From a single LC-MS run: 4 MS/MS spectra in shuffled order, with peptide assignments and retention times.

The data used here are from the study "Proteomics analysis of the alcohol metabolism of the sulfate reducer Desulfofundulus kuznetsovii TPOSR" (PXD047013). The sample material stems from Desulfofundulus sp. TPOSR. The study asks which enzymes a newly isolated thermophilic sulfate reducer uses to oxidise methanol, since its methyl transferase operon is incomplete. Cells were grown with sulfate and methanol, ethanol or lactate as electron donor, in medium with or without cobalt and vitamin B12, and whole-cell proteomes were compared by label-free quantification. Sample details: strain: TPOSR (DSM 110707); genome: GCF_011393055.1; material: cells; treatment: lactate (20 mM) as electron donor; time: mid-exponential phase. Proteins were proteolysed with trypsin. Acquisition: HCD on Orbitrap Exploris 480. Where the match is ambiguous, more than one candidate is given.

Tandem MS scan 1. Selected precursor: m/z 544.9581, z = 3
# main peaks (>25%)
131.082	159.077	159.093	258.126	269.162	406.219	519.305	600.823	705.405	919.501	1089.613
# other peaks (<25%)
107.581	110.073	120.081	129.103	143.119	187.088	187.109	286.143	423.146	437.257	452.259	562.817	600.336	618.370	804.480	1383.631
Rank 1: SAAWQGLDVSVLHHL
Estimated confidence: 0.99
Also possible: none found
Ion assignments: immonium H (110.07), a2 (131.08), b2 (159.08), immonium W (159.09), internal-VS (187.11), internal-AW (258.13), y2 (269.16), internal-GLD (286.14), y3 (406.22), y4 (519.31), y11-H2O++ (600.34), y11-NH3++ (600.82), y5 (618.37), y6 (705.41), y7 (804.48), y8 (919.50), y10 (1089.61)
Elution time: 38.2 minutes

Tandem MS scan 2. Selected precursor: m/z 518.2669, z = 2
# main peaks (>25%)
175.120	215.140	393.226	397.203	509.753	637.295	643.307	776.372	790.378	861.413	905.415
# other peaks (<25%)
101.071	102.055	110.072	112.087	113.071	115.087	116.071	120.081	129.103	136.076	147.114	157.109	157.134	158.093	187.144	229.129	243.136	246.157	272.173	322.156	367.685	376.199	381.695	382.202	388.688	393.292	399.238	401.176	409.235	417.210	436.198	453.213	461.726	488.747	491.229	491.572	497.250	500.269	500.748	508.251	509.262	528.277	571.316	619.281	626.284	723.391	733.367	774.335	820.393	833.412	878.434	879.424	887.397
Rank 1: LEREDFAR
Estimated confidence: 0.99
Also possible: none found
Ion assignments: immonium E (102.06), immonium R-NH3 (112.09), immonium F (120.08), y1-H2O (157.11), y1-NH3 (158.09), y1 (175.12), a2 (215.14), y2-NH3 (229.13), b2 (243.14), y2 (246.16), b5++ (322.16), y3-NH3 (376.20), y6-NH3++ (388.69), y3 (393.23), y6++ (397.20), b3 (399.24), y7-NH3++ (453.21), y7++ (461.73), y4-NH3 (491.23), y4 (508.25), precursor-H2O++ (509.26), precursor-NH3++ (509.75), b4 (528.28), y5-H2O (619.28), b5-NH3 (626.28), y5 (637.30), b5 (643.31), y6-NH3 (776.37), b6 (790.38), b7 (861.41), y7-NH3 (905.42)
Elution time: 17.4 minutes

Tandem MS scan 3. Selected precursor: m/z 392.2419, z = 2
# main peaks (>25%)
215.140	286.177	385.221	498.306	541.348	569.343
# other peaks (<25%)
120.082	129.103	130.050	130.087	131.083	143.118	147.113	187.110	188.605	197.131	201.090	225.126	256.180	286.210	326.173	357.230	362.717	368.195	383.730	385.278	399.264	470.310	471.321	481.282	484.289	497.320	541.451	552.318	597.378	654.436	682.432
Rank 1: ERVLVPA
Estimated confidence: 0.85
Also possible: none found
Ion assignments: y2 (187.11), y3 (286.18), a3 (357.23), b3-NH3 (368.20), precursor-NH3++ (383.73), b3 (385.22), y4 (399.26), a4 (470.31), b4-NH3 (481.28), b4 (498.31), b5 (597.38), y6 (654.44)
Elution time: 22.1 minutes

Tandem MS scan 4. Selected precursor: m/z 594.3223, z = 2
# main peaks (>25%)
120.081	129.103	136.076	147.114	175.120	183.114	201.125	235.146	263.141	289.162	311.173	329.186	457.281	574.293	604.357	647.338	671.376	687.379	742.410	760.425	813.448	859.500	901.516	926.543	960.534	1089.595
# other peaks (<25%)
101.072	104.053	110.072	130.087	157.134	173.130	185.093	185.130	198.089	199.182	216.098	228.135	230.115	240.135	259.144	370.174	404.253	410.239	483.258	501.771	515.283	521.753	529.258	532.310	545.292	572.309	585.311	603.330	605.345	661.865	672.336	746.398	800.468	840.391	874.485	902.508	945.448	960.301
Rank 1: ASGATIIGIN[Deamidated]NR
Estimated confidence: 0.85
Also possible: none found
Ion assignments: y1 (175.12), b3-H2O (198.09), b3 (216.10), internal-GAT (230.12), y2 (289.16), b5-H2O (370.17), b6-H2O (483.26), y10++ (515.28), y5 (574.29), precursor-H2O++ (585.31), b8 (671.38), y6 (687.38), y7 (800.47), y8 (901.52)
Elution time: 23.8 minutes